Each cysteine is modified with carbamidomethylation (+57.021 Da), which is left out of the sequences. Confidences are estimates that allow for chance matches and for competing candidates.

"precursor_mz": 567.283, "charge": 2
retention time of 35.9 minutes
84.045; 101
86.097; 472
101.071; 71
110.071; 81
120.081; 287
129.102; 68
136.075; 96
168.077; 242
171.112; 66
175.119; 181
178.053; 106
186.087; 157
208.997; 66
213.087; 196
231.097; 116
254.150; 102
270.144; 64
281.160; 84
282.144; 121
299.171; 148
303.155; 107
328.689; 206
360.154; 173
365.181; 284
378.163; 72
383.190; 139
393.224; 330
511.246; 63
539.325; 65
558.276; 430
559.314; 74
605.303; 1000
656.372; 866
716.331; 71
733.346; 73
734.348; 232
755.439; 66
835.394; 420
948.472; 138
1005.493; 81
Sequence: QGLTEPDAFR
Chance of being right: 0.99
Modified residues: none | Theoretical neutral mass: 1132.5513 Da | Explained intensity: 68% | Bond coverage: 7 of 9 | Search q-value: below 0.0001 | From protein: Transcriptional regulatory protein PdtaR (RAM_31510, A0A9R0P1X4) | Observed mass: 1132.551 Da | Order not shown by the fragments: P6-D7, A8-F9
Peaks accounted for: 605.30 -> y5, 86.10 -> L/I immonium, 558.28 -> prec-18^2, 835.39 -> y7, 393.22 -> y3, 120.08 -> F immonium, 168.08 -> b2-18, 734.35 -> y6, 213.09 -> PD internal, 175.12 -> y1, 186.09 -> b2, 299.17 -> b3, 383.19 -> b4-17, 948.47 -> y8, 282.14 -> b3-17, 231.10 -> TE internal, 303.16 -> y5^2, 84.05 -> E-18 immonium, 281.16 -> b3-18, 1005.49 -> y9, 101.07 -> a1, 716.33 -> y6-18, 171.11 -> GL internal, 511.25 -> b5-18

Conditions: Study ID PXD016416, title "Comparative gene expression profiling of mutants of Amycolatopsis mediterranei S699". Source species: Amycolatopsis mediterranei S699. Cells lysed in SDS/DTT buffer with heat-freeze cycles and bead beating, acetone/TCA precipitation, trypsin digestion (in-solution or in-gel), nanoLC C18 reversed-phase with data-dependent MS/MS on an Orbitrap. The peptides result from digestion with trypsin. Instrument | Q Exactive.